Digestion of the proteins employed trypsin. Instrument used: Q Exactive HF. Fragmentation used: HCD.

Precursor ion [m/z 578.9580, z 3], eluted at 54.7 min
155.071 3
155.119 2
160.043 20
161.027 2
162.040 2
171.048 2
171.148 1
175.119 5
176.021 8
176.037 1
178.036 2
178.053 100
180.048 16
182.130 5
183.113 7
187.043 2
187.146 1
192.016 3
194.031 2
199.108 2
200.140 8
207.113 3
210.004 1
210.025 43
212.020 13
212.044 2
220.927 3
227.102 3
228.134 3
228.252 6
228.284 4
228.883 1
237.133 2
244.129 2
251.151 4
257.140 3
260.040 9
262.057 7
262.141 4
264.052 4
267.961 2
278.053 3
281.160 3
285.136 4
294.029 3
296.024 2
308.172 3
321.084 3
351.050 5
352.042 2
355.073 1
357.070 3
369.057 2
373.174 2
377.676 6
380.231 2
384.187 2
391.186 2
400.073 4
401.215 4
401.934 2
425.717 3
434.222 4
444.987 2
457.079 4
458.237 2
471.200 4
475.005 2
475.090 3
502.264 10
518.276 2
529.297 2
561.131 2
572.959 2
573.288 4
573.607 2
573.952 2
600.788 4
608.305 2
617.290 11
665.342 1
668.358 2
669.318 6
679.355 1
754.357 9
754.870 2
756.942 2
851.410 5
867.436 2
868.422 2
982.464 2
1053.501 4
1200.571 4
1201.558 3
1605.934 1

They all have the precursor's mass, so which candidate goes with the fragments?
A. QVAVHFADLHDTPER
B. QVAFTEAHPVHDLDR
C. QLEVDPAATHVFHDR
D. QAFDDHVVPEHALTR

A. b and y ions that find a matching peak: 14 for A, 3 for B, 2 for C and 1 for D.

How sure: confident
Assignments:
m/z 175.119: y(1)
m/z 200.140: a(2)
m/z 228.134: b(2)
m/z 281.160: b(3)-H2O
m/z 308.172: int. AVH
m/z 377.676: y(6)++
m/z 380.231: b(4)-H2O
m/z 384.187: y(3)-NH3
m/z 401.215: y(3)
m/z 425.717: b(8)-H2O++
m/z 434.222: y(7)++
m/z 471.200: int. HFAD
m/z 502.264: y(4)
m/z 518.276: b(5)-NH3
m/z 572.959: parent-H2O+++
m/z 573.288: parent-NH3+++
m/z 600.788: y(10)++
m/z 608.305: b(11)-H2O++
m/z 617.290: y(5)
m/z 665.342: b(6)-NH3
m/z 669.318: y(11)++
m/z 754.357: y(6)
m/z 851.410: b(8)-NH3
m/z 867.436: y(7)
m/z 982.464: y(8)
m/z 1053.501: y(9)
m/z 1200.571: y(10)